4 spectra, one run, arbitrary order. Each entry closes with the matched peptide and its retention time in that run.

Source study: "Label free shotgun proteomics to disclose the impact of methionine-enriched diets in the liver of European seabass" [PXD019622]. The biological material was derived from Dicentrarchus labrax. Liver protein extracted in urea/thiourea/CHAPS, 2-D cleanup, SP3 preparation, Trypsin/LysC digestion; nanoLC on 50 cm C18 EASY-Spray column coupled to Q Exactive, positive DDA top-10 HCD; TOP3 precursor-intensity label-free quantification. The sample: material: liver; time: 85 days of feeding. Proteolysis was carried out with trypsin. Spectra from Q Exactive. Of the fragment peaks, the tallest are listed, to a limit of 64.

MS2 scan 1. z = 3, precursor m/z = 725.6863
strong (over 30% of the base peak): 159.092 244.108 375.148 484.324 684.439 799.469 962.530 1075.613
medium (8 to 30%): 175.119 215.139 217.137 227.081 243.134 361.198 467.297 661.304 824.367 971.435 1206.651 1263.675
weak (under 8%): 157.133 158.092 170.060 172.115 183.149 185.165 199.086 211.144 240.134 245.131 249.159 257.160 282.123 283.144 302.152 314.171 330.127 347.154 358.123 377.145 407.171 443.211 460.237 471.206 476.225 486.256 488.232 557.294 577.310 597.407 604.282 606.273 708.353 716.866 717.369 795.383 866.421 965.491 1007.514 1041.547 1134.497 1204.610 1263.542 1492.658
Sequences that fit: {"LEAIEKDLEYFYGQDWR": "98%"}
Annotated peaks: y1-NH3 (158.092); Imm-W (159.092); y1 (175.119); a2 (215.139); b2 (243.134); b3 (314.171); y2 (361.198); int. EAIE (443.211); y3 (476.225); int. IEKD (486.256); y4 (604.282); y5 (661.304); y6 (824.367); y7 (971.435); b9 (1041.547); y8 (1134.497); b10 (1204.610); y9 (1263.542)
Retention time: 130.6 min

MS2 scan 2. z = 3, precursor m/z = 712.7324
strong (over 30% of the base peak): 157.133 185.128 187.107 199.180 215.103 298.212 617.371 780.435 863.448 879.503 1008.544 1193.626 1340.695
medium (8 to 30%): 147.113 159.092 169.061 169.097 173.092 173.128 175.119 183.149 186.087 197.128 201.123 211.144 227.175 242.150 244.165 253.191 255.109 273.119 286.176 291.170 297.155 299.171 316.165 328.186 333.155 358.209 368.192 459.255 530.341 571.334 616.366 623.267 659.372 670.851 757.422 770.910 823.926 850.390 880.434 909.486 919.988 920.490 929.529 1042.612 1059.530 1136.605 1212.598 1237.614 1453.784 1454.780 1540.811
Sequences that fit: {"LAIIGQSLFGQEVYSNLRK": "99%"}
Annotated peaks: y1 (147.113); a2 (157.133); int. SL-CO (173.128); b2 (185.128); int. GQ (186.087); int. II-CO (199.180); int. SL (201.123); int. II (227.175); int. GQS-H2O (255.109); int. GQS (273.119); b3 (298.212); int. IGQ (299.171); int. FGQ (333.155); y4 (530.341); y5 (617.371); y11^2 (670.851); y13^2 (770.910); y6 (780.435); y15^2 (863.448); y7 (879.503); y16^2 (919.988); y16^2 iso1 (920.490); y8 (1008.544); y9 (1136.605); y10 (1193.626); y11 (1340.695); y12 (1453.784); y12 iso1 (1454.780); y13 (1540.811)
Retention time: 114.9 min

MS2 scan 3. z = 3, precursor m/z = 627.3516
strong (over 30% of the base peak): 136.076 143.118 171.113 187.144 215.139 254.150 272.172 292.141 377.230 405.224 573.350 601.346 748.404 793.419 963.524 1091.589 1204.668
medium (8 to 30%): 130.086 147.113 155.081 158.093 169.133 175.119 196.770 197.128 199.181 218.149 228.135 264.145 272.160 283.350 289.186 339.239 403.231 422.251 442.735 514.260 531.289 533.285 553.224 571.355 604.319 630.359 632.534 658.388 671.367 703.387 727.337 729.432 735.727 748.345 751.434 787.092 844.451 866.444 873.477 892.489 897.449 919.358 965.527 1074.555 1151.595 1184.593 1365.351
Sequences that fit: {"VATLPGHIQAVYVQNAAK": "99%"}
Annotated peaks: y1-NH3 (130.086); Imm-Y (136.076); a2 (143.118); y1 (147.113); b2 (171.113); y2 (218.149); b3-H2O (254.150); b3 (272.160); y3 (289.186); int. PGH (292.141); y4 (403.231); int. LPGH (405.224); y5-NH3 (514.260); y5 (531.289); int. PGHIQ (533.285); int. PGHIQA (604.319); y6 (630.359); y12^2 (671.367); y14^2 (748.404); y7 (793.419); y8 (892.489); y9 (963.524); y10-NH3 (1074.555); y10 (1091.589); y11 (1204.668)
Retention time: 63.4 min

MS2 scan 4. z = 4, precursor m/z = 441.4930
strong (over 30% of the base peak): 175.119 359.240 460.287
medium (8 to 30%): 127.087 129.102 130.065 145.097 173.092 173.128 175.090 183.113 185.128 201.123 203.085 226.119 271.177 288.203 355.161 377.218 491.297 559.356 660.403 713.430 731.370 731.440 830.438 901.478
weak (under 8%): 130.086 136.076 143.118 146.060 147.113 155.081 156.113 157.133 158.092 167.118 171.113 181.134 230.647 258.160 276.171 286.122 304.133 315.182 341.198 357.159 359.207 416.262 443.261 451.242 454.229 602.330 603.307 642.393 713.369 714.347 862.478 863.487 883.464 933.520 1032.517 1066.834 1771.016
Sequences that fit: {"KFTPQEVAMATVTALR": "99%"}
Annotated peaks: int. VA-CO (143.118); int. AT-CO (145.097); int. AT-H2O (155.081); int. AL-CO (157.133); y1-NH3 (158.092); int. VA (171.113); int. AT (173.092); int. TV-CO (173.128); int. AM-CO (175.090); y1 (175.119); int. TV-H2O (183.113); int. AL (185.128); int. TV (201.123); int. AM (203.085); int. PQ (226.119); y4^2 (230.647); b2-H2O (258.160); y2-NH3 (271.177); b2 (276.171); int. MAT-H2O (286.122); y2 (288.203); int. MAT (304.133); int. PQE (355.161); b3-H2O (359.207); y3 (359.240); b3 (377.218); y4-NH3 (443.261); b8^2 (451.242); int. PQEV (454.229); y4 (460.287); y5 (559.356); b5 (602.330); y6-H2O (642.393); y6 (660.403); y7-H2O (713.430); b6-NH3 (714.347); b6 (731.370); y7 (731.440); b7 (830.438); y8 (862.478); y8 iso1 (863.487); b8-H2O (883.464); b8 (901.478); y9 (933.520); b9 (1032.517)
Retention time: 106.0 min